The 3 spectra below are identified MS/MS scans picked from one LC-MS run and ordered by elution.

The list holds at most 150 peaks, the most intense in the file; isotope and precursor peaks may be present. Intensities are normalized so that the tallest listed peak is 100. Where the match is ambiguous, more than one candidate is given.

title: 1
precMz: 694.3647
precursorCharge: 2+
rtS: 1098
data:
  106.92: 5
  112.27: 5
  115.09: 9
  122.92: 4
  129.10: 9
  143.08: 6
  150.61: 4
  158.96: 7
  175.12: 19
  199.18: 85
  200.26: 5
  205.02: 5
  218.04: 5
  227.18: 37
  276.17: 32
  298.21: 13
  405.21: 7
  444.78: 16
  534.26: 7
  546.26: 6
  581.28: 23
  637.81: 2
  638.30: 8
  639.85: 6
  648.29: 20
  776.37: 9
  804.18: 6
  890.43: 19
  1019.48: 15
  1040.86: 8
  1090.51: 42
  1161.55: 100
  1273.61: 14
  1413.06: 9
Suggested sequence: IIAAENKNEETR (confidence 0.99)
Theoretical neutral mass: 1386.7103 Da; Precursor mass error: +3.3 ppm; Protein: Galactoside ABC transporter permease (mglC, A0A0B7GQ93); Neutral mass: 1386.715 Da; Order not shown by the fragments: N6-K7
Annotation:
- internal AA-CO, 115.09
- internal AA, 143.08
- y_1+, 175.12
- a_2+, 199.18
- b_2+, 227.18
- y_2+, 276.17
- b_3+, 298.21
- y_3+, 405.21
- y_4+, 534.26
- y_10++, 581.28
- y_5+, 648.29
- y_7+, 890.43
- y_8+, 1019.48
- y_9+, 1090.51
- y_10+, 1161.55

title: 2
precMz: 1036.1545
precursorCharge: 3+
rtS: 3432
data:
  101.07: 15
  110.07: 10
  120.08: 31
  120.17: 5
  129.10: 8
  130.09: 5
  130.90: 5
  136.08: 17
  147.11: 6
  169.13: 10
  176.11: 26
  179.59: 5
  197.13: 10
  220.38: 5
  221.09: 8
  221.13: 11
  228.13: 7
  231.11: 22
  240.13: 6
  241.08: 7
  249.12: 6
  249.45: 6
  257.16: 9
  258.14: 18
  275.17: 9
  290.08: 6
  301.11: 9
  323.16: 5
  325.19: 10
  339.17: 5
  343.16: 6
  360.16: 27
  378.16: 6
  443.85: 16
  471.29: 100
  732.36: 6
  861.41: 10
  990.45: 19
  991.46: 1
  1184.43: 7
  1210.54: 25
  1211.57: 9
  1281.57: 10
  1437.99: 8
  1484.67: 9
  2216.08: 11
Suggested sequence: FTELNLDHSLQQGINDAGYEEC[+57.0215]TPVQK (confidence 0.90)
Theoretical neutral mass: 3105.4349 Da; Precursor mass error: +2.2 ppm; Protein: ATP-dependent RNA helicase RhlB (Modular protein) (FUT82_12175, A0A0B7GRH9); Neutral mass: 3105.442 Da; Order not shown by the fragments: F1-T2, L4-D16, G18-Y19, C22-T23, P24-V25
Annotation:
- imm. Q, 101.07
- imm. H, 110.07
- imm. F, 120.08
- y_1-H2O+, 129.10
- y_1-NH3+, 130.09
- imm. Y, 136.08
- y_1+, 147.11
- internal PV-CO, 169.13
- internal PV, 197.13
- internal GY, 221.09
- a_2+, 221.13
- internal LN, 228.13
- b_2-H2O+, 231.11
- b_2+, 249.12
- y_2-H2O+, 257.16
- y_2-NH3+, 258.14
- y_2+, 275.17
- internal EC[+57.0215], 290.08
- internal NDA, 301.11
- internal PVQ, 325.19
- internal NLD, 343.16
- b_3-H2O+, 360.16
- b_3+, 378.16
- y_4+, 471.29
- y_6+, 732.36
- y_7+, 861.41
- y_8+, 990.45
- y_8+ iso1, 991.46
- y_10+, 1210.54
- y_11+, 1281.57

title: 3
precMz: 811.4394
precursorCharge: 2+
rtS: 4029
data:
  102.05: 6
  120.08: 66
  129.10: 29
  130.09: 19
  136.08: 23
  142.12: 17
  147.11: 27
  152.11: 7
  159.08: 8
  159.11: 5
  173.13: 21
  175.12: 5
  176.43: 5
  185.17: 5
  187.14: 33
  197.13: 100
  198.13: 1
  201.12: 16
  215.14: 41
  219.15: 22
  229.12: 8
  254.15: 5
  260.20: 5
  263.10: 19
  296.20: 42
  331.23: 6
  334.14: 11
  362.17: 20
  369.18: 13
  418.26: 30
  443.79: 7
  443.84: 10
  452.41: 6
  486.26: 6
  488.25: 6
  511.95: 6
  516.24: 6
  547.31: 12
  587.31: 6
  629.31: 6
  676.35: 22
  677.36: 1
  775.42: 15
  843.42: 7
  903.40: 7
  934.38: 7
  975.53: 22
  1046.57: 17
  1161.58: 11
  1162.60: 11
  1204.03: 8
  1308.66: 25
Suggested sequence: LTVFDASLVEESALK (confidence 0.99)
Theoretical neutral mass: 1620.8611 Da; Precursor mass error: +2.0 ppm; Protein: PTS system N-acetylmuramic acid-specific EIIBC component (FUT82_04560, A0A0B7GU05); Neutral mass: 1620.864 Da; Order not shown by the fragments: L1-T2, S7-L8
Annotation:
- imm. E, 102.05
- imm. F, 120.08
- y_1-H2O+, 129.10
- y_1-NH3+, 130.09
- y_1+, 147.11
- internal AS, 159.08
- internal TV-CO, 173.13
- a_2+, 187.14
- b_2-H2O+, 197.13
- b_2-H2O+ iso1, 198.13
- internal TV, 201.12
- b_2+, 215.14
- internal VE, 229.12
- y_2+, 260.20
- internal FD, 263.10
- b_3-H2O+, 296.20
- y_3+, 331.23
- internal FDA, 334.14
- internal VFD, 362.17
- y_4+, 418.26
- y_5+, 547.31
- y_6+, 676.35
- y_7+, 775.42
- y_9+, 975.53
- y_10+, 1046.57
- y_11+, 1161.58
- y_12+, 1308.66

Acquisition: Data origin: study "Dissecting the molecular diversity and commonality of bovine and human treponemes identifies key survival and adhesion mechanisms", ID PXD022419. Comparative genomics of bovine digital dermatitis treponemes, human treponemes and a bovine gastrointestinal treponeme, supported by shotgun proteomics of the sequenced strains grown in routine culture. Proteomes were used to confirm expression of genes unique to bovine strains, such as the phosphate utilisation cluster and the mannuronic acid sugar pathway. Proteins were digested with trypsin. Note that the instrument was Q Exactive.